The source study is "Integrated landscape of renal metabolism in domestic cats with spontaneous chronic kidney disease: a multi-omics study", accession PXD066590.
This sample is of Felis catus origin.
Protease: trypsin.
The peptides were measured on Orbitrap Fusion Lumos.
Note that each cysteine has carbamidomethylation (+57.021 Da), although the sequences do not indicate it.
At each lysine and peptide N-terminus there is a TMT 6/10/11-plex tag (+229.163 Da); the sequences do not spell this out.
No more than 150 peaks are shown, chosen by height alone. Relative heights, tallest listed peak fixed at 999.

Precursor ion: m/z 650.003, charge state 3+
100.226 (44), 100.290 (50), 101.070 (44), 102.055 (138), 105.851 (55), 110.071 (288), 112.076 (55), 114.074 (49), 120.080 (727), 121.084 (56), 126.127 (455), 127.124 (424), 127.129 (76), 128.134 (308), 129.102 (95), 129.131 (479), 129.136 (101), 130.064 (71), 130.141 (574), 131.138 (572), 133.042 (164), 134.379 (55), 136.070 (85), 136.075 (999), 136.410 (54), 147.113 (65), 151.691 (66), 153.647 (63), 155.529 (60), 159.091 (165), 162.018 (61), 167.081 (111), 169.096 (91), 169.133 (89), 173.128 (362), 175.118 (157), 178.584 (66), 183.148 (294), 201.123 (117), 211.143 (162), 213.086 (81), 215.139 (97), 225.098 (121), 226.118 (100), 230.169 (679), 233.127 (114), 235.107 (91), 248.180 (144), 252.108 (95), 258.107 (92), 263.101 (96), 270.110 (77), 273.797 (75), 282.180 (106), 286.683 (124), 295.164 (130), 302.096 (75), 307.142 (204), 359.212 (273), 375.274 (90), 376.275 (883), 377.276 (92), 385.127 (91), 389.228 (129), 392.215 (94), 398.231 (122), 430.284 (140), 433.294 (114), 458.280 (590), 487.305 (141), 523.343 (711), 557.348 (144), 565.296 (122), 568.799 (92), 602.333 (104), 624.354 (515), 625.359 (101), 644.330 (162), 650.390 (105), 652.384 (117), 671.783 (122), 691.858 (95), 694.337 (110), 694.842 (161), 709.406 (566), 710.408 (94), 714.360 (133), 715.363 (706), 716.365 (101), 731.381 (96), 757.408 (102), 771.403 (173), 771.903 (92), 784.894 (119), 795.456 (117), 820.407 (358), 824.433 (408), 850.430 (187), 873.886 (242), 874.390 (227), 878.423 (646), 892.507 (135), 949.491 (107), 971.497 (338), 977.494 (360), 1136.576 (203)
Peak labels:
y1 +K: 376.275
y2 +F: 523.343
y3 +E: 652.384
y4 +G: 709.406
y5 +D: 824.433
y6 +F: 971.497
b1 +E: 359.212
b2 +V: 458.280
b4 +PC: 715.363
b5 +Y: 878.423
b6 +V: 977.494
a2: 430.284
a5: 850.430
prec-NH3^3: 644.330
int. FD-CO: 235.107
int. FD: 263.101
int. DGE: 302.096
imm E: 102.055
imm F: 120.080
imm C(cam): 133.042
imm Y: 136.075
cleaved tag: 230.169
reporter ion: 126.127
reporter ion: 127.124
reporter ion: 127.129
reporter ion: 128.134
reporter ion: 129.131
reporter ion: 129.136
reporter ion: 130.141
reporter ion: 131.138
imm F M+1: 121.084
y1 M+1: 377.276
y4 M+1: 710.408
b4 M+1: 716.365
Proposed peptide: EVPCYVFDGEFK (confidence 0.99)
PTMs: only the fixed ones; Theoretical neutral mass: 1946.9854 Da; Bond coverage: 10 of 11; Protein: Insulin like growth factor 2 receptor (IGF2R, A0ABI7ZK70); Position in protein: 172-183; Taxon: Felis catus